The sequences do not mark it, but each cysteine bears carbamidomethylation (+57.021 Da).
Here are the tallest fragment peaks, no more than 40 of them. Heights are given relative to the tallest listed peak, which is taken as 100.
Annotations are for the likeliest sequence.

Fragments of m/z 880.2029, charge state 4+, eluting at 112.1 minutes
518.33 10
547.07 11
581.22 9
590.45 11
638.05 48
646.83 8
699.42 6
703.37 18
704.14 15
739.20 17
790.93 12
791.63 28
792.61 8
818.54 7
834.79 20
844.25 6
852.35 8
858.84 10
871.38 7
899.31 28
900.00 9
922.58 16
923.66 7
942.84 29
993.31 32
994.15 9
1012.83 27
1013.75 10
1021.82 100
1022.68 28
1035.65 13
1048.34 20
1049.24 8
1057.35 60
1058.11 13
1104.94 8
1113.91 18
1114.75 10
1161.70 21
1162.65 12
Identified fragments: no ion series assigned
Best candidate: unidentified

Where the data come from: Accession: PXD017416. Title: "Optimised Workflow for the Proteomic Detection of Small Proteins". Species of origin: Bacillus subtilis subsp. subtilis str. 168. Experimental condition: strain: 168 trp+; material: cells; extract: Lys-C digest; method: LTQ Orbitrap Elite, CID. The technique used to fragment the peptides was CID. Fragment tolerance: 0.5 m/z.